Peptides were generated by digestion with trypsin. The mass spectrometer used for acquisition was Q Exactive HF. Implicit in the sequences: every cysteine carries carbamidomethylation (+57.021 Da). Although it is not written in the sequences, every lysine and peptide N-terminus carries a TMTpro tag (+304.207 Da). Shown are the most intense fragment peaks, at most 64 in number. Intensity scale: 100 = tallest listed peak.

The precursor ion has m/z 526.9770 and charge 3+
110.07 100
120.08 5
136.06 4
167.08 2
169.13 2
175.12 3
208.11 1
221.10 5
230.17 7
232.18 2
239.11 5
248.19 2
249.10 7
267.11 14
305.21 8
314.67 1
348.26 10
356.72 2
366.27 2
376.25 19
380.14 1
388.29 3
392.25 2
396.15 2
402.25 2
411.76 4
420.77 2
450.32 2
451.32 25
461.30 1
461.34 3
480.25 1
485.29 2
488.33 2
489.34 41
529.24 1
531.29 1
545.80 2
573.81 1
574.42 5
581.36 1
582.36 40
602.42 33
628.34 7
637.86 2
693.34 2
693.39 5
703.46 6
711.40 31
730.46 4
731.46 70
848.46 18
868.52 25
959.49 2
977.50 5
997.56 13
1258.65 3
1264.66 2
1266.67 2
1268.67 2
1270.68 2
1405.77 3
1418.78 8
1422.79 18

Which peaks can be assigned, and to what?
| m/z | ion |
|---|---|
| 451.32 | y1 +K |
| 582.36 | y2 +M |
| 711.40 | y3 +E |
| 848.46 | y4 +H |
| 977.50 | y5 +E |
| 545.80 | y6++ +I |
| 376.25 | b1 +A |
| 489.34 | b2 +L |
| 602.42 | b3 +I |
| 731.46 | b4 +E |
| 868.52 | b5 +H |
| 997.56 | b6 +E |
| 693.39 | y3-H2O |
| 959.49 | y5-H2O |
| 480.25 | y5-H2O++ |
| 348.26 | a1 |
| 461.34 | a2 |
| 574.42 | a3 |
| 703.46 | a4 |
| 239.11 | int EH-CO |
| 249.10 | int EH-H2O |
| 267.11 | int EH |
| 396.15 | int EHE |
| 110.07 | immonium H |
| 305.21 | tag ion |

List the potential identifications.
{"ALIEHEMK": "99%"}

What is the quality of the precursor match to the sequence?
m/z (calc) = 526.9772; error = -0.3 ppm.